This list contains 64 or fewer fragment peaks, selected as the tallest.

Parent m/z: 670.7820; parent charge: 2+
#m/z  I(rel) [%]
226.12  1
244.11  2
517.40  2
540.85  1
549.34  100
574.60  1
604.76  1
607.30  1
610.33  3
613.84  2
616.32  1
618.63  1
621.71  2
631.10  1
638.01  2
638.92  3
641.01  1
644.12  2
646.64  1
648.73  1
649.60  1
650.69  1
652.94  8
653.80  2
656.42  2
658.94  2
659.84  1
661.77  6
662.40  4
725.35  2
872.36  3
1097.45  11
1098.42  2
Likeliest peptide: NEPQM(ox)DSNYAR
Confidence in the match: 0.99
Modifications: oxidation on M5; Formula: C53H81N17O22S; Theoretical neutral mass: 1339.5463 Da; Explained intensity: 71%; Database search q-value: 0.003; Residues the ladder does not order: N1-E2, P3-Q4, M5-D6, S7-R11
Peak labels:
610.33 y5
872.36 y7
1097.45 y9
549.34 y9^2
661.77 prec-H2O^2
1098.42 y9 iso1

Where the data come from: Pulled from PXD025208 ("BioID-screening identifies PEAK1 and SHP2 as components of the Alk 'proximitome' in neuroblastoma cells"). The sample comes from Homo sapiens. The proteins had been digested by trypsin. The instrument in this experiment was Orbitrap Fusion Lumos; ions were fragmented by CID. Low-resolution MS/MS; allow 0.5 m/z on fragment masses.